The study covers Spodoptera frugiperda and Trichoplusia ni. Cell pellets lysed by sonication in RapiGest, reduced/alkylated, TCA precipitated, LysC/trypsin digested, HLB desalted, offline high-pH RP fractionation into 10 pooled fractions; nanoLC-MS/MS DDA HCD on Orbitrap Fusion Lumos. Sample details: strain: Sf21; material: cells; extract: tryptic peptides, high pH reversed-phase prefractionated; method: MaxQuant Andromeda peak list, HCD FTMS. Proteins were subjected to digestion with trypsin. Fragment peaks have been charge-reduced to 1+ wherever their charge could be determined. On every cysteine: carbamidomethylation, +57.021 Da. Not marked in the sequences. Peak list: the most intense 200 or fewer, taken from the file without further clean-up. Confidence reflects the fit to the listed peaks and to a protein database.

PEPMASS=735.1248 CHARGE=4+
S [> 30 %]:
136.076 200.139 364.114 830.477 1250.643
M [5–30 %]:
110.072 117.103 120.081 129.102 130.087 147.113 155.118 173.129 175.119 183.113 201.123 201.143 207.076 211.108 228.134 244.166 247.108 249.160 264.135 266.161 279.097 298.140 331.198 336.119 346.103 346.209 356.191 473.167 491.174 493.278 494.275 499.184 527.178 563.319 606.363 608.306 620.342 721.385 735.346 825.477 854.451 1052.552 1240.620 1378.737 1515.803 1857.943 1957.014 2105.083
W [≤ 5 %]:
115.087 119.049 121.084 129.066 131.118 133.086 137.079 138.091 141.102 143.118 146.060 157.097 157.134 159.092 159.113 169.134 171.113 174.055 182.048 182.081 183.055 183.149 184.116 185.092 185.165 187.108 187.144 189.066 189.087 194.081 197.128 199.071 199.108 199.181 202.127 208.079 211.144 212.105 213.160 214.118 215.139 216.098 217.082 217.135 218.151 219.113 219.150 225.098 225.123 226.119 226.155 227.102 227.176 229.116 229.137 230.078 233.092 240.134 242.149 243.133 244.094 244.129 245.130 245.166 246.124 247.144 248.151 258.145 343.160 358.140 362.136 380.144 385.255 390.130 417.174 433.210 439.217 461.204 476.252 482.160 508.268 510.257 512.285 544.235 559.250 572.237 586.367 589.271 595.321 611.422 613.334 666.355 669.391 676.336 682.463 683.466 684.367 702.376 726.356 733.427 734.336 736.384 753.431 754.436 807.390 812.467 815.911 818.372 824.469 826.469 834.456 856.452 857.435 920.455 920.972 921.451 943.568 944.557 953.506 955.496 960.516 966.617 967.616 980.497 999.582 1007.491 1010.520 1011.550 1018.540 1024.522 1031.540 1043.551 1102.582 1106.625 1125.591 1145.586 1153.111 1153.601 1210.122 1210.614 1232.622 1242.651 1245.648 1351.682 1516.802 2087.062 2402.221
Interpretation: NLQYDTVFVNLDHKPEW(+3.99)LLNYSPK
Probability correct: 85%
Formula: C136H201N33O40
Share of listed intensity explained: 38%
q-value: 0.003
Protein: Glutathione S-transferase GST omega1 (SFRICE010915.2, A0A2H1WH63)
Location: 41-64
Species: Spodoptera frugiperda
Measured neutral mass: 2936.470 Da
Labelled peaks: 147.113 -> y1, 244.166 -> y2, 331.198 -> y3, 608.306 -> y5, 721.385 -> y6, 1250.643 -> y10, 1378.737 -> y11, 1515.803 -> y12, 815.911 -> y13^2+, 1857.943 -> y15, 1957.014 -> y16, 1052.552 -> y17^2+, 1210.122 -> y20^2+, 228.134 -> b2, 356.191 -> b3, 129.102 -> y1-18, 130.087 -> y1-17, 226.155 -> y2-18, 157.097 -> y3-18^2+, 476.252 -> y4-18, 1232.622 -> y10-18, 807.390 -> y13-17^2+, 920.972 -> y15-17^2+, 2087.062 -> y17-17, 1043.551 -> y17-18^2+, 2402.221 -> y20-17, 211.108 -> b2-17, 200.139 -> a2, 343.160 -> int NLD, 362.136 -> int YDT-18, 380.144 -> int YDT, 417.174 -> int PEW(+3.99), 433.210 -> int EW(+3.99)L, 494.275 -> int LDHK, 110.072 -> imm H, 120.081 -> imm F, 136.076 -> imm Y, 159.092 -> imm W, 121.084 -> imm F isotope, 137.079 -> imm Y isotope, 201.143 -> a2 isotope, 229.137 -> b2 isotope, 245.166 -> y2 isotope, 1210.614 -> y20^2+ isotope, 1516.802 -> y12 isotope